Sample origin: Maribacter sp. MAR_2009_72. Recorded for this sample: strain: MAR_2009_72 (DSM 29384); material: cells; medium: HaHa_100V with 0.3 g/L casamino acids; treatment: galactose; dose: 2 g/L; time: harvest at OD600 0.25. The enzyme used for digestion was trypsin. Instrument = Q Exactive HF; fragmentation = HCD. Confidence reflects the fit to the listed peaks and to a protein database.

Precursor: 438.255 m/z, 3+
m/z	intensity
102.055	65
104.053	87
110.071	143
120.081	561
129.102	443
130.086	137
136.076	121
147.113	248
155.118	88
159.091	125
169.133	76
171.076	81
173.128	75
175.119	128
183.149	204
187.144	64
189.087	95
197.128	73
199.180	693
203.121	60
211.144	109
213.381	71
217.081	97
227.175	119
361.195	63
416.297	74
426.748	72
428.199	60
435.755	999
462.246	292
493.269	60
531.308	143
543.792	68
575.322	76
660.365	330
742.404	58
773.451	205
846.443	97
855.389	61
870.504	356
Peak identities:
mz,ion
435.755,y7^2+
199.180,a2
129.102,y1-H2O
870.504,y7
660.365,y5
147.113,y1
773.451,y6
183.149,int. PL-CO
130.086,y1-NH3
227.175,b2
211.144,int. PL
217.081,int. TD
189.087,int. TD-CO
416.297,y3
426.748,y7-H2O^2+
543.792,y9^2+
102.055,immonium E
493.269,y8^2+
Shortlist: {"LITDPLEDRLK": "confident, 99%"}
Theoretical neutral mass: 1311.7398 Da; Explained intensity: 63%; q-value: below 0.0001; Neutral mass: 1311.743 Da